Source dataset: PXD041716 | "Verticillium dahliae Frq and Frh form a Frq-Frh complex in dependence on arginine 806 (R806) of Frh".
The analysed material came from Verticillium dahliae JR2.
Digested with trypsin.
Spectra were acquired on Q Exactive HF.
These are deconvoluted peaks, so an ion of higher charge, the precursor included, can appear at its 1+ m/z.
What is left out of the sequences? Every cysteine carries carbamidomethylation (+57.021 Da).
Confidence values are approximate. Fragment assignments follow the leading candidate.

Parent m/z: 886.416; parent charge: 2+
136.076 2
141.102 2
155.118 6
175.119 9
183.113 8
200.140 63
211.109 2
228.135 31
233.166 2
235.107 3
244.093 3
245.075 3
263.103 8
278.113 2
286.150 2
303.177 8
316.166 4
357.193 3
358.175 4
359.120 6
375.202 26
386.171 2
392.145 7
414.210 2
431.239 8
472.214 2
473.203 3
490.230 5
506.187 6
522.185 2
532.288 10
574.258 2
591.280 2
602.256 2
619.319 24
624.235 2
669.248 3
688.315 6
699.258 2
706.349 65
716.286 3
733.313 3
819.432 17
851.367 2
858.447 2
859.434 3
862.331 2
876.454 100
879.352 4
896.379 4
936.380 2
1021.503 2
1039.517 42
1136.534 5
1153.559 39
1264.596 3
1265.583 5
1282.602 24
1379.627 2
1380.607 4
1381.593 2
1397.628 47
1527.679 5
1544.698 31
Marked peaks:
136.076	imm(Y)
175.119	y1
200.140	a2
211.109	b2-17
228.135	b2
235.107	int FD-28
244.093	int EN
245.075	int DE
263.103	int FD
278.113	int NY
286.150	y2-17
303.177	y2
357.193	b3-18
358.175	b3-17
359.120	int DEN
375.202	b3
392.145	int FDE
414.210	y3-17
431.239	y3
473.203	b4-17
490.230	b4
506.187	int FDEN
522.185	int DENY
532.288	y4
619.319	y5
706.349	y6
716.286	b6-17
733.313	b6
819.432	y7
858.447	y8-18
859.434	y8-17
876.454	y8
879.352	b7-17
896.379	b7
936.380	b8-17
1021.503	y9-18
1039.517	y9
1136.534	y10-17
1153.559	y10
1264.596	y11-18
1265.583	y11-17
1282.602	y11
1379.627	y12-18
1380.607	y12-17
1397.628	y12
1527.679	y13-17
1544.698	y13
Peptide: NLFDENYGLSSTQQR
Assignment confidence: 0.99
Close rivals: none
Molecular formula: C75H114N22O28 | Theoretical neutral mass: 1770.8173 Da | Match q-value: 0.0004 | Observed mass: 1770.817 Da